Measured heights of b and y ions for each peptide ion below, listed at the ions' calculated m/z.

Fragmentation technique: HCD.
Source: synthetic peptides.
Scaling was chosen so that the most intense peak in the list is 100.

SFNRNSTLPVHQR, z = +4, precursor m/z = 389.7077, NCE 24
175.119 24 y1
220.622 14 y3++
235.108 14 b2
303.178 16 y2
318.682 100 y5++
375.224 18 y6++
425.748 9 y7++
440.236 38 y3
441.241 54 y11+++
469.264 8 y8++
490.264 18 y12+++
539.305 18 y4
636.358 97 y5

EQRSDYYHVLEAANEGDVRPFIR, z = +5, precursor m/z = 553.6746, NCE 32
175.119 14 y1
344.716 7 y5++
394.250 100 y6++
451.764 11 y7++
480.275 54 y8++
532.324 20 y4
540.231 50 b8++
544.796 41 y9++
589.765 36 b9++
601.817 57 y10++
646.307 27 b10++
672.855 12 y12++
710.828 52 b11++
746.347 32 b12++
942.395 19 b7

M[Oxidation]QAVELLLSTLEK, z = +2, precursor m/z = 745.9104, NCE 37
147.113 36 y1
276.101 100 b2
276.155 14 y2
347.138 44 b3
389.239 23 y3
490.287 28 y4
577.319 57 y5
690.403 45 y6
803.487 38 y7
916.571 28 y8
1045.614 49 y9
1144.682 22 y10
1215.719 15 y11

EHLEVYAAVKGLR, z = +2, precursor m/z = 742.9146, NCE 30
175.119 15 y1
267.109 95 b2
345.224 13 y3
380.193 57 b3
473.319 14 y4
509.235 31 b4
572.388 15 y5
608.304 22 b5
609.864 14 y11++
643.425 20 y6
678.393 29 y12++
714.462 29 y7
771.367 5 b6
842.404 4 b7
877.525 100 y8
913.441 5 b8
976.594 51 y9
1105.636 90 y10
1218.720 74 y11